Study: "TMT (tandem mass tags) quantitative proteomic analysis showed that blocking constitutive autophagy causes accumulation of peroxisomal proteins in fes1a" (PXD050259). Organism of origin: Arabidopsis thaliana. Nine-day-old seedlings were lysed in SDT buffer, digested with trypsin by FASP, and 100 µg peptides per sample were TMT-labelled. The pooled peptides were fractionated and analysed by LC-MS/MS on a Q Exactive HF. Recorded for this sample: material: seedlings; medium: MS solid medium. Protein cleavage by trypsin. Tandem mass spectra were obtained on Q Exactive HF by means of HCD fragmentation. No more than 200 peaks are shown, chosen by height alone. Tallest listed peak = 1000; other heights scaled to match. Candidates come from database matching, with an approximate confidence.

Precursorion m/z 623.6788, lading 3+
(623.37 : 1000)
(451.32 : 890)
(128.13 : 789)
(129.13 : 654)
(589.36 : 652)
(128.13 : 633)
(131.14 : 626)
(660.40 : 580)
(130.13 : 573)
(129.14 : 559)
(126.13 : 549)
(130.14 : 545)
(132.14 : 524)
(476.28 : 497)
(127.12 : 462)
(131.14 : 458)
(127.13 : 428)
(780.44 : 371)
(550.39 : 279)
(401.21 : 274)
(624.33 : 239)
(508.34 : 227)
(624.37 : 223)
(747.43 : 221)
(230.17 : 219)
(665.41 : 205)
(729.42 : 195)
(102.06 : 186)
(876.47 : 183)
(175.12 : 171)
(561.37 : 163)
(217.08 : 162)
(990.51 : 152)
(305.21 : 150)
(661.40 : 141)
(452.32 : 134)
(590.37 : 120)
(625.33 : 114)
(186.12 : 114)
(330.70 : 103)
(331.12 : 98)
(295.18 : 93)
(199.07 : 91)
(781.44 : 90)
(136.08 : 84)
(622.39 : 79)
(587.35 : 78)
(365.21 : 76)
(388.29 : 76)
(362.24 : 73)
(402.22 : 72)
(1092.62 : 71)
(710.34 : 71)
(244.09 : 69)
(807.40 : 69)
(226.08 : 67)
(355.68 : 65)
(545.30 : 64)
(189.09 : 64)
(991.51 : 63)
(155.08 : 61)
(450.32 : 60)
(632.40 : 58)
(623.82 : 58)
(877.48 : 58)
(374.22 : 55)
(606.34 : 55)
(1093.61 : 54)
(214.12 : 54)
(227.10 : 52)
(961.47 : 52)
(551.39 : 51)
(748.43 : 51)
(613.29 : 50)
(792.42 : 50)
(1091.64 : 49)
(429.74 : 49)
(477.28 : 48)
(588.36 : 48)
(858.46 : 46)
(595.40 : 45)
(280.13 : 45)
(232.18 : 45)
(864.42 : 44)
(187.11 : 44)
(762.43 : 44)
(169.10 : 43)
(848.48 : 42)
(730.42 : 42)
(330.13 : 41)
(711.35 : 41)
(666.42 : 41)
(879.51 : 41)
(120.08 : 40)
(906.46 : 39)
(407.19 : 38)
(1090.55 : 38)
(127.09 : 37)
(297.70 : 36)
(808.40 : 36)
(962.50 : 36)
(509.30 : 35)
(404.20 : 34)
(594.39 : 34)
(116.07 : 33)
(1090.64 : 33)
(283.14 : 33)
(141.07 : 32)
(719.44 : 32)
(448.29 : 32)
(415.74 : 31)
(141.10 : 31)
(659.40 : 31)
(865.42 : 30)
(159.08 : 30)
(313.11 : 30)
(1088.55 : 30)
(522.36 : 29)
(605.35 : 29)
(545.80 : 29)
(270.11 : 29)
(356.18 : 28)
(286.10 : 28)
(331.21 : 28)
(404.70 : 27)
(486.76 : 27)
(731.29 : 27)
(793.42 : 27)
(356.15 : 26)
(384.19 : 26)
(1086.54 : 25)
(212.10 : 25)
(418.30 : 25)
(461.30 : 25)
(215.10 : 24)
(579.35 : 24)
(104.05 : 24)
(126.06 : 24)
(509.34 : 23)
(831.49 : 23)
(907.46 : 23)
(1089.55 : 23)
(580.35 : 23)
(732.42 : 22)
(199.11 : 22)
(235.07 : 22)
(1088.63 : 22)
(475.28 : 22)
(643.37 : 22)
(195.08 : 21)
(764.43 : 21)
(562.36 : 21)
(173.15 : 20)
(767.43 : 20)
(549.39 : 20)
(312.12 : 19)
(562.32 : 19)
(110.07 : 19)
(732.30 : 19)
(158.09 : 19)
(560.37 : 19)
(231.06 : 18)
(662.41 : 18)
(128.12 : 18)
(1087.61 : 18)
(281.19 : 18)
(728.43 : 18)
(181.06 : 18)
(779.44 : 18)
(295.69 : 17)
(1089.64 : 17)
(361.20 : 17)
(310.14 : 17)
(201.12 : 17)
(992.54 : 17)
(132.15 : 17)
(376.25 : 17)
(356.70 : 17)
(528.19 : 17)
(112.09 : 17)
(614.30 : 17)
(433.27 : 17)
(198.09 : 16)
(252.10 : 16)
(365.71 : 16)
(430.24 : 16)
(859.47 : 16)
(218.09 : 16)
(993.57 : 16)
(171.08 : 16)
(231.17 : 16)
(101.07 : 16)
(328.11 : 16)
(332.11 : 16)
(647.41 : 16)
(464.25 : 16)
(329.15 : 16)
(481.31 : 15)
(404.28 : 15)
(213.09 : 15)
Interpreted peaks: 451.32 (y1) | 550.39 (y2) | 665.41 (y3) | 780.44 (y4) | 879.51 (y5) | 362.24 (b1) | 476.28 (b2) | 589.36 (b3) | 660.40 (b4) | 747.43 (b5) | 876.47 (b6) | 990.51 (b7) | 647.41 (y3-H2O) | 762.43 (y4-H2O) | 643.37 (b4-NH3) | 729.42 (b5-H2O) | 858.46 (b6-H2O) | 448.29 (a2) | 561.37 (a3) | 632.40 (a4) | 719.44 (a5) | 848.48 (a6) | 141.07 (internal AS-H2O) | 159.08 (internal AS) | 186.12 (internal NV-CO) | 187.11 (internal VD-CO) | 189.09 (internal SE-CO) | 199.07 (internal SE-H2O) | 214.12 (internal NV) | 215.10 (internal VD) | 217.08 (internal SE) | 226.08 (internal EN-H2O) | 231.06 (internal DD) | 244.09 (internal EN) | 313.11 (internal SEN-H2O) | 329.15 (internal NVD) | 330.13 (internal VDD) | 331.12 (internal SEN) | 102.06 (imm E) | 305.21 (tag ion) | 126.13 (reporter) | 127.12 (reporter) | 127.13 (reporter) | 128.12 (reporter) | 128.13 (reporter) | 128.13 (reporter) | 129.13 (reporter) | 129.14 (reporter) | 130.13 (reporter) | 130.14 (reporter) | 131.14 (reporter) | 131.14 (reporter) | 132.14 (reporter) | 132.15 (reporter) | 218.09 (internal SE iso1) | 452.32 (y1 iso1) | 477.28 (b2 iso1) | 551.39 (y2 iso1) | 590.37 (b3 iso1) | 661.40 (b4 iso1) | 662.41 (b4 iso2) | 666.42 (y3 iso1) | 730.42 (b5-H2O iso1) | 748.43 (b5 iso1) | 781.44 (y4 iso1) | 859.47 (b6-H2O iso1) | 877.48 (b6 iso1) | 991.51 (b7 iso1)
Candidates, best first:
#1 (tmtpro)-GNLASENVDDVK(tmtpro) (0.99)
Elemental formula: C67[13C]14H135N17[15N]4O28
Theoretical neutral mass: 1868.0137 Da
Mass error: +0.5 ppm
Intensity explained: 68%
Bond coverage: 11 of 11
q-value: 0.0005
Likely interfering peptide: (tmtpro)-GFDPANPGPPPDPER, charge 3, m/z 622.98; its peaks: 175.12 (y1) | 401.21 (y3) | 509.30 (b2) | 613.29 (y5) | 624.33 (b3) | 710.34 (y6) | 792.42 (b5) | 807.40 (y7) | 864.42 (y8) | 906.46 (b6) | 961.47 (y9)